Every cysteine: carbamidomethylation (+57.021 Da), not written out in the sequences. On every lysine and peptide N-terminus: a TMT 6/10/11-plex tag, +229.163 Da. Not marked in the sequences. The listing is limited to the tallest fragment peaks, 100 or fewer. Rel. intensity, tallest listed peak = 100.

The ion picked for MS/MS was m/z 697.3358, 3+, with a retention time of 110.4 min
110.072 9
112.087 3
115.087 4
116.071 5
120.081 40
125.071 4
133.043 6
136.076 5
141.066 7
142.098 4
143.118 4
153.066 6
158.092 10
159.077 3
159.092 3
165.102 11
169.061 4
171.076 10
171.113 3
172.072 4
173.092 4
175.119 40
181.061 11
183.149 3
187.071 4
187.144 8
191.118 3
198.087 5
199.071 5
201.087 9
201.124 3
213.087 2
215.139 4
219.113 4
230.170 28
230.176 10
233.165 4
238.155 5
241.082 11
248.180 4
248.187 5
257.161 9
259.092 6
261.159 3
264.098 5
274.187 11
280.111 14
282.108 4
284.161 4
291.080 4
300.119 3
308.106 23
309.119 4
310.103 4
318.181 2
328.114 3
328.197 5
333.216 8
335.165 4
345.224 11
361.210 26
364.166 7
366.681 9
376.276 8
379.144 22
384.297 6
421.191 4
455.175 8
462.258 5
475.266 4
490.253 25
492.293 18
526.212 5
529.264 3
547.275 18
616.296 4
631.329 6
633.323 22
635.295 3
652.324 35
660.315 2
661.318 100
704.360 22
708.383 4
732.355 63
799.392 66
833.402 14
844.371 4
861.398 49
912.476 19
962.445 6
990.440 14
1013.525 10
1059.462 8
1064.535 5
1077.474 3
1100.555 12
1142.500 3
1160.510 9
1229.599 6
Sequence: MEGNAEESTLFCFAVR
Chance of being right: 99%
Modified residues: only the fixed ones
Formula: C87[13C]4H141N22[15N]O29S2
Calculated mass: 2088.9812 Da
Mass error: +2.1 ppm
Matched intensity: 81%
Cleavages seen: 15 of 15
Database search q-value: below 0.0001
From protein: Clathrin heavy chain 1 (CLTC, Q00610)
Residues: 206-221
Stretches of unproven order: none
Fragment ions: imm(R-NH3) at 112.087, imm(F) at 120.081, imm(C(cam)) at 133.043, internal AV-CO at 143.118, y1-NH3 at 158.092, internal EG-CO at 159.077, internal EG-H2O at 169.061, internal AV at 171.113, internal GN at 172.072, internal AE-CO at 173.092, y1 at 175.119, internal EG at 187.071, internal TL-CO at 187.144, internal FA-CO at 191.118, internal AE at 201.087, internal TL at 215.139, internal FA at 219.113, tag ion at 230.170, internal LF-CO at 233.165, internal EE-H2O at 241.082, y2-NH3 at 257.161, internal EE at 259.092, internal LF at 261.159, y2 at 274.187, internal FC-CO at 280.111, internal FC at 308.106, internal FAV at 318.181, y3-NH3 at 328.197, a1 at 333.216, y3 at 345.224, b1 at 361.210, internal CFA at 379.144, internal LFC at 421.191, internal FCF at 455.175, a2 at 462.258, y4-NH3 at 475.266, b2 at 490.253, y4 at 492.293, internal FCFA at 526.212, b3-H2O at 529.264, b3 at 547.275, a4 at 633.323, y5-NH3 at 635.295, y5 at 652.324, b4 at 661.318, a5 at 704.360, b5 at 732.355, y6 at 799.392, a6 at 833.402, b6-NH3 at 844.371, b6 at 861.398, y7 at 912.476, a7 at 962.445, b7 at 990.440, y8 at 1013.525, b8-H2O at 1059.462, b8 at 1077.474, y9 at 1100.555, b9-H2O at 1160.510, y10 at 1229.599

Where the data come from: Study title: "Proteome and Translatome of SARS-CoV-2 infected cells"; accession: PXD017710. Species: Homo sapiens. The sample: run type: fraction series; material: cells; fraction: 4. The peptides result from digestion with trypsin. Peptides were fragmented with HCD and the spectra were recorded on Q Exactive HF.